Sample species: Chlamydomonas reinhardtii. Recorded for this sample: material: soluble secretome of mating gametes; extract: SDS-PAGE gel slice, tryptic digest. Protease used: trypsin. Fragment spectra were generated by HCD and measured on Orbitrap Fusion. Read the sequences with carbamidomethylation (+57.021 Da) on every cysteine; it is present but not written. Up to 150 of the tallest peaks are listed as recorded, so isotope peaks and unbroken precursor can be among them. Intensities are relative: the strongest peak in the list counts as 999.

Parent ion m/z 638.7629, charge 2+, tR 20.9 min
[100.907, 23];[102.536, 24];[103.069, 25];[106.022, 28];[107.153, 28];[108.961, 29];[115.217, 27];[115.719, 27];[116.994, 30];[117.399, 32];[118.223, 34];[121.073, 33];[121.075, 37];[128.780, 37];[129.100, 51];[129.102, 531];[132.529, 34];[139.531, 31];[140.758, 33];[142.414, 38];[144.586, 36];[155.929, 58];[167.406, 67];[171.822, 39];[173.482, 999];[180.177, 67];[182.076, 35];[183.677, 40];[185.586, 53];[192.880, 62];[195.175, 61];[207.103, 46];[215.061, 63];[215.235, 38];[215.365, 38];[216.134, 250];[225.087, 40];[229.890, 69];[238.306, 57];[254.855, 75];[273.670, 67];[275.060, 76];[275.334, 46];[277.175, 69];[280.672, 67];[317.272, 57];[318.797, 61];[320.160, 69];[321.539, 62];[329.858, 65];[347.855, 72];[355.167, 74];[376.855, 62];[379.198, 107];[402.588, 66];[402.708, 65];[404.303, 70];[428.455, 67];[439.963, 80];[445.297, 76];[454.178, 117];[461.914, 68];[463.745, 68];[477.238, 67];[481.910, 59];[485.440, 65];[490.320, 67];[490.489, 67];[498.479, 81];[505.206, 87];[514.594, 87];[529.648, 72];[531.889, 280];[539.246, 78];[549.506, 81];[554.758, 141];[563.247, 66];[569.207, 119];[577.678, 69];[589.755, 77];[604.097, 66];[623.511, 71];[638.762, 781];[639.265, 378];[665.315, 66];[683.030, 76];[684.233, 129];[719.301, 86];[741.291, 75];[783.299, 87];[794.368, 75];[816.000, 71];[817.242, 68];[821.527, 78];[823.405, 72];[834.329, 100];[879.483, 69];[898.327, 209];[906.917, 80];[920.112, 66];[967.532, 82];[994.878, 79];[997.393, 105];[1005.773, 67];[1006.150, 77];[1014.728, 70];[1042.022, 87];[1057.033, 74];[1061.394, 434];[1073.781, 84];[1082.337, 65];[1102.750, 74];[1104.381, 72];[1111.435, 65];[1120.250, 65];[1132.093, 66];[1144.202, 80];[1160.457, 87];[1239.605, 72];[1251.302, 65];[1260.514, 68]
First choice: SKYDVDDM(+15.99)CK
Estimated probability: 99%
Other contenders: none found
Mods: oxidation on M8 | Elemental formula: C51H81N13O21S2 | Theoretical neutral mass: 1275.5111 Da | Mass error: +0.1 ppm | Matched intensity: 32% | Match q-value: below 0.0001 | Neutral mass: 1275.511 Da | Order not shown by the fragments: S1-K2, M8-K10
Fragment annotation: 638.762: precursor++, 129.102: y1-H2O, 1061.394: y8, 639.265: precursor++ M+1, 216.134: b2, 898.327: y7, 684.233: y5, 569.207: y4, 454.178: y3, 379.198: b3, 997.393: y8-CH4SO, 834.329: y7-CH4SO, 783.299: y6, 505.206: y4-CH4SO, 719.301: y6-CH4SO